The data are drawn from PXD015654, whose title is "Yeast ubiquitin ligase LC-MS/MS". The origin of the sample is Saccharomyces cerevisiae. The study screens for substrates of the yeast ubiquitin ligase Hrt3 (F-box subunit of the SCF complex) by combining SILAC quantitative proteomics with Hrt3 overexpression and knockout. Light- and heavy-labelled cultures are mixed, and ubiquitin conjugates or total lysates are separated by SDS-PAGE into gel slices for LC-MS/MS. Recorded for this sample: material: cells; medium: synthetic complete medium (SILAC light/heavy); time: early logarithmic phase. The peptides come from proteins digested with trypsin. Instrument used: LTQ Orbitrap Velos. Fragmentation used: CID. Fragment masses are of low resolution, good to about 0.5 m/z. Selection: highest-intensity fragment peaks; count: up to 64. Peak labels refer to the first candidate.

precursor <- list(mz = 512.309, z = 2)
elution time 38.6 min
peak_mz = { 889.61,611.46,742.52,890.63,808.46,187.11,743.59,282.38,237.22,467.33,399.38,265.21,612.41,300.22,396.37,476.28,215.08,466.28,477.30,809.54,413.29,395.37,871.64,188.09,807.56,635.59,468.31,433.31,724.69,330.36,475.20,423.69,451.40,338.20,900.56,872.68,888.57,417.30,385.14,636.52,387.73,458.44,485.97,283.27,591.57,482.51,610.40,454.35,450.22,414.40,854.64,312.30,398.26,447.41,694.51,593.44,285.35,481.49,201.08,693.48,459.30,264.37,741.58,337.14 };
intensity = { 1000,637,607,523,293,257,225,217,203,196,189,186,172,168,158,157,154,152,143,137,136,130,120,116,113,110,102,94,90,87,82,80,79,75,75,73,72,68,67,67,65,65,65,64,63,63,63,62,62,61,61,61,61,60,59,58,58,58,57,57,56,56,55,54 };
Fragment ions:
ion	m/z
y2 +FK(+6.02)	300.22
y5 +PTL	611.46
y6 +M	742.52
y7 +F	889.61
b7	871.64
b2-H2O	264.37
b2-NH3	265.21
y3-H2O or b3-H2O	395.37
y3-NH3 or b3-NH3	396.37
b3 or y3	413.29
y5 iso1	612.41
y6 iso1	743.59
b7 iso1	872.68
y7 iso1	890.63
Possible sequences:
* K(+6.02)FMPTLFK(+6.02) [99%]
PTMs: a heavy SILAC label on K1 and a heavy SILAC label on K8; Explained intensity: 46%; Backbone bonds with an ion: 5 of 7; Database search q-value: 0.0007; Source protein: V-type proton ATPase subunit H (VMA13, P41807); Location: 209-216; Stretches of unproven order: P4-L6